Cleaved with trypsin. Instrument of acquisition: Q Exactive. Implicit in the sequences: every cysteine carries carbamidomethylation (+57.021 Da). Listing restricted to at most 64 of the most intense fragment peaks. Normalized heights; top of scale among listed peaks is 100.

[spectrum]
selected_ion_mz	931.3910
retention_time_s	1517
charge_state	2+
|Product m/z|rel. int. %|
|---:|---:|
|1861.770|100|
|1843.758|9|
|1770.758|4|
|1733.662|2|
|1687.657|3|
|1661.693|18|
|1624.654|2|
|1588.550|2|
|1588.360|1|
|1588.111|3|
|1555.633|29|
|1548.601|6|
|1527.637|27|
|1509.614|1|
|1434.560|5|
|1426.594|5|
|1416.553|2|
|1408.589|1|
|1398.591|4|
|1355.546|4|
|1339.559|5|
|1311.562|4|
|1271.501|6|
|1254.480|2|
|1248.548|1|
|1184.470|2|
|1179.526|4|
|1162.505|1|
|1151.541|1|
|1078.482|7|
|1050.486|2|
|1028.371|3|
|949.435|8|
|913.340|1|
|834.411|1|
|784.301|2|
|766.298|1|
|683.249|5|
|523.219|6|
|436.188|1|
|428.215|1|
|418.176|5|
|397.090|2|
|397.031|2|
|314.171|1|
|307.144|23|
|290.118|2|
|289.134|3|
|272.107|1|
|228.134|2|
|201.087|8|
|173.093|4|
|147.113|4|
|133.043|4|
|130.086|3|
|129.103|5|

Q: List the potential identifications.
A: AELNYSRDETCSECK
ID confidence: confident, 99%
Other contenders: none found

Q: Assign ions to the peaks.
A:
y1-H2O 129.103
y1-NH3 130.086
imm C(cam) 133.043
y1 147.113
a2 173.093
b2 201.087
internal LN 228.134
y2-H2O 289.134
y2-NH3 290.118
y2 307.144
b3 314.171
y3-H2O 418.176
b4 428.215
y3 436.188
y4 523.219
y5 683.249
y6 784.301
b7 834.411
y7 913.340
b8 949.435
y8 1028.371
a9 1050.486
b9 1078.482
a10 1151.541
b10-NH3 1162.505
b10 1179.526
y9 1184.470
y10-NH3 1254.480
y10 1271.501
a11 1311.562
b11 1339.559
a12 1398.591
b12-H2O 1408.589
y11-H2O 1416.553
b12 1426.594
y11 1434.560
a13 1527.637
y12 1548.601
b13 1555.633
y13 1661.693
precursor 1861.770

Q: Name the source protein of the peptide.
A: Chaperone protein DnaJ (dnaJ, A0A0B7GUY6, Treponema phagedenis), residues 148 to 162.

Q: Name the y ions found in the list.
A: y1, y2, y3, y4, y5, y6, y7, y8, y9, y10, y11, y12 and y13.

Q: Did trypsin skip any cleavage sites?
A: 1 left uncut: after R7.